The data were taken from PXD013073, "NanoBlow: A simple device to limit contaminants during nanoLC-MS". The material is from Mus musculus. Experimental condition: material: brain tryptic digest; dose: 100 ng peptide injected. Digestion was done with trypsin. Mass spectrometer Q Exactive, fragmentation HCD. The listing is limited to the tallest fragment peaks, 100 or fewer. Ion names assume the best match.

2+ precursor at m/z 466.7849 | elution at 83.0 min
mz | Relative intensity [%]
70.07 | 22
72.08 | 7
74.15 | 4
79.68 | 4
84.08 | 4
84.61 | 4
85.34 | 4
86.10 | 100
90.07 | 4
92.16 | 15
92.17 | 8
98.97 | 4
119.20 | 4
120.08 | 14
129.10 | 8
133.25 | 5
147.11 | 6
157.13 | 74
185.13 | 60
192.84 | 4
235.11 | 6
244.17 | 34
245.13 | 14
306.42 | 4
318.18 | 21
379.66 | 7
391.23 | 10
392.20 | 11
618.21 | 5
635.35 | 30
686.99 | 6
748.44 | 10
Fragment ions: y1 (147.11); y2 (244.17); y3 (391.23); y5 (635.35); y5²⁺ (318.18); y6 (748.44); b2 (185.13); y1-H2O (129.10); a2 (157.13); internal-PF (245.13); internal-PFF (392.20); imm. P (70.07); imm. K-NH3 (84.08); imm. L/I (86.10); imm. F (120.08)
Assignment: AILPFFPK, probability 0.99
Precursor mass error: +2.3 ppm
Matched intensity: 81%
Cleavages seen: 5 of 7
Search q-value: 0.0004
Taxon: Mus musculus
Precursor neutral mass: 931.555 Da
Stretches of unproven order: A1-I2, P4-F5